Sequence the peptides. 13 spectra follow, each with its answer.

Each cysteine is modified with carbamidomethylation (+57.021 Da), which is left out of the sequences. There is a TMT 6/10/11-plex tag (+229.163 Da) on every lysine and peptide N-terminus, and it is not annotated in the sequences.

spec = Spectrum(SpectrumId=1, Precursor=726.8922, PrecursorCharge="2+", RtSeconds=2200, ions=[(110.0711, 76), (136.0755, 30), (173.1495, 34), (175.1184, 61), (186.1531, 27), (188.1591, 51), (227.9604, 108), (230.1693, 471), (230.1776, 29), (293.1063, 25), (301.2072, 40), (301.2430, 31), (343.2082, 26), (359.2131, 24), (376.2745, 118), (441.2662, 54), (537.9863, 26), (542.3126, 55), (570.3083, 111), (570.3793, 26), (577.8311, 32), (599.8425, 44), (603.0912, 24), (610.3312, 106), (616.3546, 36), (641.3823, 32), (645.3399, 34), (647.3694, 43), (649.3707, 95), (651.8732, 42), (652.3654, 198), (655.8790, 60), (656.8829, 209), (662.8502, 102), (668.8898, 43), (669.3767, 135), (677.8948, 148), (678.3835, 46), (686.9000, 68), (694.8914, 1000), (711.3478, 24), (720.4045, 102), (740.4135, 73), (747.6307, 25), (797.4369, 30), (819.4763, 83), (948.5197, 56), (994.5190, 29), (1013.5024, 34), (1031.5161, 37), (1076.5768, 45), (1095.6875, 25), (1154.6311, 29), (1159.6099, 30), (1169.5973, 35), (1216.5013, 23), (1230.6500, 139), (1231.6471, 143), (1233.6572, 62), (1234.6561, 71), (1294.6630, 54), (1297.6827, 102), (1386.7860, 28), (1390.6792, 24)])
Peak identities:
- y1 +K, 376.2745
- y4 +GSE, 649.3707
- y5 +A, 720.4045
- y6 +V, 819.4763
- y7 +E, 948.5197
- y8 +Q, 1076.5768
- b2-CH4SO, 441.2662
- b3-CH4SO, 570.3083
- b4-CH4SO, 669.3767
- b5-CH4SO, 740.4135
- b6-CH4SO, 797.4369
- b8-CH4SO, 1013.5024
- p-CH4SO²⁺, 694.8914
- intact tag, 230.1693
Likeliest peptide: M(ox)QEVAGSEK
Confidence: good
Alternatives: none in contention

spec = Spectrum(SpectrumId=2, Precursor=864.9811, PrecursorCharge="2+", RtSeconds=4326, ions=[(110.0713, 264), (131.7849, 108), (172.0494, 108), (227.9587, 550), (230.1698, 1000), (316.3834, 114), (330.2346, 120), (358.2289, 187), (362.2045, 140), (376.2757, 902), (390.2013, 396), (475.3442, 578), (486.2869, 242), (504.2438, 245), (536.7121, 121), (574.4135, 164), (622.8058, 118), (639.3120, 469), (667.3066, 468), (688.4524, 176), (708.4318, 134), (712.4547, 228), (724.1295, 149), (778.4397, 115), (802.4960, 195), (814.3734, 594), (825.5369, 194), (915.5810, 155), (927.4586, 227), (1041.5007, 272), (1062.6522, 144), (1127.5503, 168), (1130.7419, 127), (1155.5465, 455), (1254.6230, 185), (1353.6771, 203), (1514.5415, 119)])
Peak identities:
- y1 +K, 376.2757
- y2 +V, 475.3442
- y3 +V, 574.4135
- y4 +N, 688.4524
- y5 +N, 802.4960
- y6 +L, 915.5810
- y7 +F, 1062.6522
- b1 +C, 390.2013
- b2 +N, 504.2438
- b3 +Y, 667.3066
- b4 +F, 814.3734
- b5 +L, 927.4586
- b6 +N, 1041.5007
- b7 +N, 1155.5465
- b8 +V, 1254.6230
- b9 +V, 1353.6771
- a1, 362.2045
- a3, 639.3120
- a7, 1127.5503
- intact tag, 230.1698
Likeliest peptide: CNYFLNNVVK
Confidence: firm
Alternatives: none in contention

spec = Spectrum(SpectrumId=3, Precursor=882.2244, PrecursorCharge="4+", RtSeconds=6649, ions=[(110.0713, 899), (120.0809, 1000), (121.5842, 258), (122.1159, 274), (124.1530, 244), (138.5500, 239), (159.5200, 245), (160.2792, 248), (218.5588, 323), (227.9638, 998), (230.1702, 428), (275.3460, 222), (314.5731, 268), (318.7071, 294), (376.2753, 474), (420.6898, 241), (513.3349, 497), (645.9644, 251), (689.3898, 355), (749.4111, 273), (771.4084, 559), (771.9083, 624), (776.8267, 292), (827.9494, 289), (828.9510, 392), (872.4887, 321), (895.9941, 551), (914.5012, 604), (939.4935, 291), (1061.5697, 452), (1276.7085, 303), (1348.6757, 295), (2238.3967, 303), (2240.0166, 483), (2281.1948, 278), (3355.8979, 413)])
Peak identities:
- y1 +K, 376.2753
- y2 +H, 513.3349
- y5 +DLM, 872.4887
- b6, 914.5012
- b7 +F, 1061.5697
- b11²⁺, 771.4084
- b12²⁺ +L, 827.9494
- Imm-H, 110.0713
- Imm-F, 120.0809
- intact tag, 230.1702
- b11²⁺ 13C, 771.9083
Likeliest peptide: DLLVDEFITHELPLSQINEAFDLMHK
Confidence: good
Alternatives: none in contention

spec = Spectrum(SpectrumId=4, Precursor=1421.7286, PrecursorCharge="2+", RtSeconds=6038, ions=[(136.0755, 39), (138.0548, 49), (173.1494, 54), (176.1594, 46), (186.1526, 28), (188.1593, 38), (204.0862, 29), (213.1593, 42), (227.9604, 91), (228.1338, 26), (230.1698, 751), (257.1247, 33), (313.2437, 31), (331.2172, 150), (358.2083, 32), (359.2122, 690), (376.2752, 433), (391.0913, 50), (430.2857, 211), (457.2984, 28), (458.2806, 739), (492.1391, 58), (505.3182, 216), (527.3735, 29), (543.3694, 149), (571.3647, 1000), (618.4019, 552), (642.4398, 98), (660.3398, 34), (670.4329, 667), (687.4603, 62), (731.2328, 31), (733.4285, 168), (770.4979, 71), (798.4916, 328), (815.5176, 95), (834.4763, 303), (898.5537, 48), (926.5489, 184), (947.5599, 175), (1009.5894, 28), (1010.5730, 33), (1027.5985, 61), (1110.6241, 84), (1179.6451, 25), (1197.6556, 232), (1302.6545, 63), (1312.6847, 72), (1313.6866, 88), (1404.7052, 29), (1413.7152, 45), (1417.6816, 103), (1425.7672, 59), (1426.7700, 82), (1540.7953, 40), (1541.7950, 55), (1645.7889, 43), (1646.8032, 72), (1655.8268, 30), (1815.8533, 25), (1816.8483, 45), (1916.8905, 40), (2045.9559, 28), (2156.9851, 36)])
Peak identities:
- y1 +K, 376.2752
- y2 +E, 505.3182
- y3 +L, 618.4019
- y4 +D, 733.4285
- y5 +T, 834.4763
- y6 +I, 947.5599
- y7 +Y, 1110.6241
- y8 +S, 1197.6556
- y9 +D, 1312.6847
- y10 +I, 1425.7672
- y11 +D, 1540.7953
- y12 +D, 1655.8268
- y13 +C, 1815.8533
- y14 +T, 1916.8905
- b1 +E, 359.2122
- b2 +V, 458.2806
- b3 +L, 571.3647
- b4 +V, 670.4329
- b5 +Q, 798.4916
- b6 +Q, 926.5489
- b7 +T, 1027.5985
- b9 +CD, 1302.6545
- b10 +D, 1417.6816
- b12 +ID, 1645.7889
- y8-H2O, 1179.6451
- b7-H2O, 1009.5894
- b7-NH3, 1010.5730
- a1, 331.2172
- a2, 430.2857
- a3, 543.3694
- a4, 642.4398
- a5, 770.4979
- a6, 898.5537
- int VL, 213.1593
- int VQ, 228.1338
- int QQ, 257.1247
- int CDD, 391.0913
- int TCDD, 492.1391
- Imm-Y, 136.0755
- intact tag, 230.1698
- y9 13C, 1313.6866
- y10 13C, 1426.7700
- y11 13C, 1541.7950
- b12 13C, 1646.8032
- y13 13C, 1816.8483
Likeliest peptide: EVLVQQTCDDIDSYITDLEK
Confidence: firm
Alternatives: none in contention

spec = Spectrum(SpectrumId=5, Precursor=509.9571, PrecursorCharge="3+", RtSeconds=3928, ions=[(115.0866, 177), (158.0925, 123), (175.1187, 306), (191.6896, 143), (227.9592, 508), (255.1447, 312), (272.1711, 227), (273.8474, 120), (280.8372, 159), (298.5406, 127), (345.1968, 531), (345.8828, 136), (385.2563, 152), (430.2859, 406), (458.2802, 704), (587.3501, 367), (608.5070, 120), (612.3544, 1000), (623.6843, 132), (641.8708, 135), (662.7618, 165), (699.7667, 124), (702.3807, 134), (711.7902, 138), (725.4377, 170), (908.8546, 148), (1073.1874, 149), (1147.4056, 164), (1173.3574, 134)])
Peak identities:
- y1 +R, 175.1187
- y2 +P, 272.1711
- y3 +I, 385.2563
- y5 +TT, 587.3501
- y6 +D, 702.3807
- b1 +D, 345.1968
- b2 +I, 458.2802
- b4 +PG, 612.3544
- b5 +L, 725.4377
- y1-NH3, 158.0925
- y2-NH3, 255.1447
- a2, 430.2859
Likeliest peptide: DIPGLTDTTIPR
Confidence: firm
Alternatives: none in contention

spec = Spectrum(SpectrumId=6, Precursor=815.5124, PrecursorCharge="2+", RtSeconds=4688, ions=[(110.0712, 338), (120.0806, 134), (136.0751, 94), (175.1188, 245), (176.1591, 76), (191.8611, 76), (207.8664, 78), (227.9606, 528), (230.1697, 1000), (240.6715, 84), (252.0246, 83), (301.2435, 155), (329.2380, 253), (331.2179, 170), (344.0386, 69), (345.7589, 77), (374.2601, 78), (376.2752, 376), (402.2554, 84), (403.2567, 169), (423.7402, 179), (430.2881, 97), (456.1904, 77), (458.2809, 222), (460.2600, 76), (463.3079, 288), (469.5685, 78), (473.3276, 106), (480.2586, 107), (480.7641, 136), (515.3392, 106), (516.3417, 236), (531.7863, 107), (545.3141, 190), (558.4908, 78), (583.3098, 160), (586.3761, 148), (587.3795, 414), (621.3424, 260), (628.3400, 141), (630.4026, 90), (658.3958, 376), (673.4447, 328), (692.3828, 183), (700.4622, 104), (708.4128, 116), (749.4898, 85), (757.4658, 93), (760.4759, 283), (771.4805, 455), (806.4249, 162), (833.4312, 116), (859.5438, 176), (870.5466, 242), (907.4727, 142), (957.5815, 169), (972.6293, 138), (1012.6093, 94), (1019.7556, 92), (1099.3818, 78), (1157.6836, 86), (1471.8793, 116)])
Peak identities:
- y1 +K, 376.2752
- y2 +S, 463.3079
- y4 +PI, 673.4447
- y5 +S, 760.4759
- y6 +V, 859.5438
- y7 +L, 972.6293
- b1 +V, 329.2380
- b2 +E, 458.2809
- b3 +S, 545.3141
- b4 +L, 658.3958
- b5 +L, 771.4805
- b6 +V, 870.5466
- b7 +S, 957.5815
- a1, 301.2435
- a2, 430.2881
- a4, 630.4026
- intact tag, 230.1697
Likeliest peptide: VESLLVSPISK
Confidence: firm
Alternatives: none in contention

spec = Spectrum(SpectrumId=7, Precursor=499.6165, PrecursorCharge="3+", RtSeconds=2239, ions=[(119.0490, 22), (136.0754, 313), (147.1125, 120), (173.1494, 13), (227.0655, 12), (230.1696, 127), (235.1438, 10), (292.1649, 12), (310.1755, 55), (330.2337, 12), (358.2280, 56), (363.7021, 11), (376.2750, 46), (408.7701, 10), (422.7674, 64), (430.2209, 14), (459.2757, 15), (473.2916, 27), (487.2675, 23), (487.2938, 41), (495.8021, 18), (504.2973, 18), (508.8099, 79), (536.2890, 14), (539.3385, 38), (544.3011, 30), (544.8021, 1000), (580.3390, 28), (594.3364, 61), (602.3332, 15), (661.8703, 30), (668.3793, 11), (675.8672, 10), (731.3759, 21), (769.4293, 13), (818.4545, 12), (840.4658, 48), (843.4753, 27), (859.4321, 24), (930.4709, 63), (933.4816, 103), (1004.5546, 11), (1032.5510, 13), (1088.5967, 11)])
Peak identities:
- y1 +K, 376.2750
- y2 +Y, 539.3385
- b6, 859.4321
- Imm-Y, 136.0754
- intact tag, 230.1696
Likeliest peptide: ELGTNDVYK
Confidence: good
Alternatives: none in contention

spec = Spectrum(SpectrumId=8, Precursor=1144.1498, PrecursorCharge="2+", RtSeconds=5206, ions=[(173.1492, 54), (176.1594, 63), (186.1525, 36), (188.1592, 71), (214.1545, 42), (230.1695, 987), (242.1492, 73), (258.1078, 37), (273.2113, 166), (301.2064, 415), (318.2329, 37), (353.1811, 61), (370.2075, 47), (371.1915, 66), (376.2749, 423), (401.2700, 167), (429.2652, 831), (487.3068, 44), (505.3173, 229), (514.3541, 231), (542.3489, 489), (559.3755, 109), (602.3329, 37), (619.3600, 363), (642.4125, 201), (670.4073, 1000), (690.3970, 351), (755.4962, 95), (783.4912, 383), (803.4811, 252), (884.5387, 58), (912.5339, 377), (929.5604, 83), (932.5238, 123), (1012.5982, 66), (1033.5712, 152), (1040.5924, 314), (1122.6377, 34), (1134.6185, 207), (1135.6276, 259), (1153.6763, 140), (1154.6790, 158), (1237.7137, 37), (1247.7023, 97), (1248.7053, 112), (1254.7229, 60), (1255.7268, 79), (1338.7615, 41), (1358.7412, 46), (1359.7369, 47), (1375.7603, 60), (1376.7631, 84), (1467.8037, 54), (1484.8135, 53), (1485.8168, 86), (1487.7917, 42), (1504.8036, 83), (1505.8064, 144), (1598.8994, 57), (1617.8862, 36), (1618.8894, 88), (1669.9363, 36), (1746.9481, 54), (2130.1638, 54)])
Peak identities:
- y1 +K, 376.2749
- y2 +E, 505.3173
- y3 +N, 619.3600
- y4 +A, 690.3970
- y5 +L, 803.4811
- y6 +E, 932.5238
- y7 +T, 1033.5712
- y8 +T, 1134.6185
- y9 +L, 1247.7023
- y10 +Q, 1375.7603
- y11 +E, 1504.8036
- y12 +I, 1617.8862
- b1 +A, 301.2064
- b2 +Q, 429.2652
- b3 +L, 542.3489
- b4 +Q, 670.4073
- b5 +I, 783.4912
- b6 +E, 912.5339
- b7 +Q, 1040.5924
- b8 +L, 1153.6763
- b9 +T, 1254.7229
- b11 +TE, 1484.8135
- y2-H2O, 487.3068
- y3-NH3, 602.3329
- y10-NH3, 1358.7412
- a1, 273.2113
- a2, 401.2700
- a3, 514.3541
- a4, 642.4125
- a5, 755.4962
- a6, 884.5387
- a7, 1012.5982
- p-NH3²⁺, 1135.6276
- int QL-CO, 214.1545
- int QL, 242.1492
- int EQ, 258.1078
- int QIE-H2O, 353.1811
- int QLQ, 370.2075
- int QIE, 371.1915
- intact tag, 230.1695
- b8 13C, 1154.6790
- y9 13C, 1248.7053
- b9 13C, 1255.7268
- y10-NH3 13C, 1359.7369
- y10 13C, 1376.7631
- b11 13C, 1485.8168
- y11 13C, 1505.8064
Likeliest peptide: AQLQIEQLTTELANEK
Confidence: firm
Alternatives: none in contention

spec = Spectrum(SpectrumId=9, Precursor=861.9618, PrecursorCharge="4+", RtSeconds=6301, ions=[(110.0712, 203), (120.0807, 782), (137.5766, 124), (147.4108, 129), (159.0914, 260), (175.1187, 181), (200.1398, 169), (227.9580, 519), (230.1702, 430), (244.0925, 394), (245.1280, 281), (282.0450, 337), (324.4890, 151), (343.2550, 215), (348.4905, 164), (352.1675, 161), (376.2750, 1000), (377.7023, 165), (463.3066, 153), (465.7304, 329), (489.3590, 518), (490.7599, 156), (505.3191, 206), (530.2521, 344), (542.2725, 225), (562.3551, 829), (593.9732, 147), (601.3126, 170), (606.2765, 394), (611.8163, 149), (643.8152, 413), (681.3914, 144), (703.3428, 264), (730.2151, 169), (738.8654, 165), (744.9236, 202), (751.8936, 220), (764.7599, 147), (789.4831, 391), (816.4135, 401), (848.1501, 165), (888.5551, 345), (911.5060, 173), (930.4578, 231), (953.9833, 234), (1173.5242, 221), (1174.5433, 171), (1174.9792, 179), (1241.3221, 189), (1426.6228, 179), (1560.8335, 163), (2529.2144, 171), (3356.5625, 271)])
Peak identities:
- y1 +K, 376.2750
- y2 +W, 562.3551
- y4 +NI, 789.4831
- y5 +V, 888.5551
- b3 +NM(ox)D, 606.2765
- b5 +PL, 816.4135
- b6 +N, 930.4578
- Imm-F, 120.0807
- Imm-W, 159.0914
- intact tag, 230.1702
Likeliest peptide: NM(ox)DPLNENIVSLLQGSQDPFVVNIWK
Confidence: good
Alternatives: none in contention

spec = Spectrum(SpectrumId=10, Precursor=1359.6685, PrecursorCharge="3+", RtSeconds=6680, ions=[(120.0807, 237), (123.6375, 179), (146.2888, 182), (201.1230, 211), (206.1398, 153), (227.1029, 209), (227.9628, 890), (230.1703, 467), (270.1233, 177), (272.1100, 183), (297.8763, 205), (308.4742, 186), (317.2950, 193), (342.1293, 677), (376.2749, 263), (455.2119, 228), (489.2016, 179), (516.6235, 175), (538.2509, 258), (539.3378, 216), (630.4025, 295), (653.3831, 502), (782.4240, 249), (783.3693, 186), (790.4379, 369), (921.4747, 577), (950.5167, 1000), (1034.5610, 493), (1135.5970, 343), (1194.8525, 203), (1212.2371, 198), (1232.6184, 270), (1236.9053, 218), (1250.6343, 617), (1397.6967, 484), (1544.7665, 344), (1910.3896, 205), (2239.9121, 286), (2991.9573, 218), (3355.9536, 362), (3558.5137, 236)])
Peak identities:
- y1 +K, 376.2749
- y2 +Y, 539.3378
- y3 +N, 653.3831
- y4 +E, 782.4240
- y6 +PA, 950.5167
- b4, 630.4025
- b5 +C, 790.4379
- b6 +M, 921.4747
- b7 +I, 1034.5610
- b8 +T, 1135.5970
- b9 +D, 1250.6343
- b10 +F, 1397.6967
- b11 +F, 1544.7665
- b9-H2O, 1232.6184
- int SL, 201.1230
- int PE, 227.1029
- int PED, 342.1293
- int PEDI, 455.2119
- int FPED, 489.2016
- Imm-F, 120.0807
- intact tag, 230.1703
Likeliest peptide: VSLTCMITDFFPEDITVEWQWNGQPAENYK
Confidence: good
Alternatives: none in contention

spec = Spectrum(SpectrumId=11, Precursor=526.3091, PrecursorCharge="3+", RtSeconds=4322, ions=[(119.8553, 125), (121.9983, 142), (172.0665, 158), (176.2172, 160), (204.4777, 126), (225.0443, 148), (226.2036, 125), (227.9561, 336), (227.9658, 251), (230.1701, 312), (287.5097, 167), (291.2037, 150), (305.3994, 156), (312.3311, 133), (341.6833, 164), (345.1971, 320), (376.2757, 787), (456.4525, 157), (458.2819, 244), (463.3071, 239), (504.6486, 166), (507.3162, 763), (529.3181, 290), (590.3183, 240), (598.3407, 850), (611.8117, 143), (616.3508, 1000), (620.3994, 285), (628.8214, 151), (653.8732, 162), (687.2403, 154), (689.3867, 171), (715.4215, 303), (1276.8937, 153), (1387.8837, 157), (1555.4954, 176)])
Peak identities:
- y1 +K, 376.2757
- y2 +M, 507.3162
- y3 +L, 620.3994
- b1 +D, 345.1971
- b2 +L, 458.2819
- b3 +A, 529.3181
- b4 +S, 616.3508
- b5 +V, 715.4215
- b4-H2O, 598.3407
- intact tag, 230.1701
Likeliest peptide: DLASVQNLMK
Confidence: firm
Alternatives: none in contention

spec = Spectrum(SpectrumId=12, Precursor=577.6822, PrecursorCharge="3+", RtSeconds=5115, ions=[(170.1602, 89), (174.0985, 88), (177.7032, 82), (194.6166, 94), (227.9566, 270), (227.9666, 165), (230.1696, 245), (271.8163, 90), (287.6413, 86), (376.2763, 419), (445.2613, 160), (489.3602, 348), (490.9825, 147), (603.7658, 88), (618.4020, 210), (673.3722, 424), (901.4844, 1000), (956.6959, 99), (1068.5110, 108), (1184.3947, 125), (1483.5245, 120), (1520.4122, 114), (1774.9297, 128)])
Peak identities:
- y1 +K, 376.2763
- y2 +I, 489.3602
- y3 +E, 618.4020
- b2 +NT, 445.2613
- b4 +LD, 673.3722
- b6 +LD, 901.4844
- intact tag, 230.1696
Likeliest peptide: NTLDLDVLEIK
Confidence: firm
Alternatives: none in contention

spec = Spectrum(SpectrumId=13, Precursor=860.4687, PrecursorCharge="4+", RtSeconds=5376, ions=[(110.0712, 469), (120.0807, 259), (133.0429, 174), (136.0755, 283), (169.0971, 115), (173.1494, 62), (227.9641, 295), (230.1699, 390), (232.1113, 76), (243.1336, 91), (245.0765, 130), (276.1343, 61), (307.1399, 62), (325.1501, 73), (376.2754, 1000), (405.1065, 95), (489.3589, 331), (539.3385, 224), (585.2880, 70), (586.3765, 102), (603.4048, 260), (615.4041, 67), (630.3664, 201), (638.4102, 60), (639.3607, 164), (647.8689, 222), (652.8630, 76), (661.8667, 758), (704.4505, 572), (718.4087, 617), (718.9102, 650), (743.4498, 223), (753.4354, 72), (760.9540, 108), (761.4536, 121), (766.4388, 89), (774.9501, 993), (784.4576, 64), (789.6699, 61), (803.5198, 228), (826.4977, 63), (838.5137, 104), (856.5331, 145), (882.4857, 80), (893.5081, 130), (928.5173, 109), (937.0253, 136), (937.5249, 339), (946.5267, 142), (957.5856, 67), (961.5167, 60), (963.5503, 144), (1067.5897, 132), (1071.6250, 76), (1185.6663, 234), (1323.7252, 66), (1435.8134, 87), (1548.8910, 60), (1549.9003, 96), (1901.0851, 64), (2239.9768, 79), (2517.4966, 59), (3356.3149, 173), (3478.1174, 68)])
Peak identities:
- y1 +K, 376.2754
- y2 +I, 489.3589
- y3 +N, 603.4048
- y4 +T, 704.4505
- y5 +V, 803.5198
- y6 +C, 963.5503
- b4, 630.3664
- b5 +I, 743.4498
- b6 +L, 856.5331
- b7 +T, 957.5856
- b8 +N, 1071.6250
- b9 +N, 1185.6663
- b10²⁺ +H, 661.8667
- b11 +L, 1435.8134
- b11²⁺, 718.4087
- b12 +I, 1548.8910
- b12²⁺, 774.9501
- y3-NH3, 586.3765
- y6-NH3, 946.5267
- b10-H2O²⁺, 652.8630
- b12-NH3²⁺, 766.4388
- b15-H2O²⁺, 893.5081
- b16-H2O²⁺, 937.0253
- int PA, 169.0971
- int LE, 243.1336
- int DE, 245.0765
- int DEC, 405.1065
- int PASSLE, 585.2880
- Imm-H, 110.0712
- Imm-C(cam), 133.0429
- intact tag, 230.1699
- b11²⁺ 13C, 718.9102
- b12 13C, 1549.9003
Likeliest peptide: SALEILTNNHLIPASSLEVDECVTNIK
Confidence: firm
Alternatives: none in contention

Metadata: The sample was sourced from Drosophila melanogaster. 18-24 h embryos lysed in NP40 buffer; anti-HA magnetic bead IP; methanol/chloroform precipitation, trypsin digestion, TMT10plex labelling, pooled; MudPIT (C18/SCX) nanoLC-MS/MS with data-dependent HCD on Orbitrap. Recorded for this sample: material: embryos; time: 18-24 h after egg laying; extract: anti-HA immunoprecipitation; mixed conditions: BRWD3-HA IP and Oregon-R control IP, 3 replicates each. Digestion protease: trypsin. Spectra were recorded on Orbitrap Fusion using HCD fragmentation.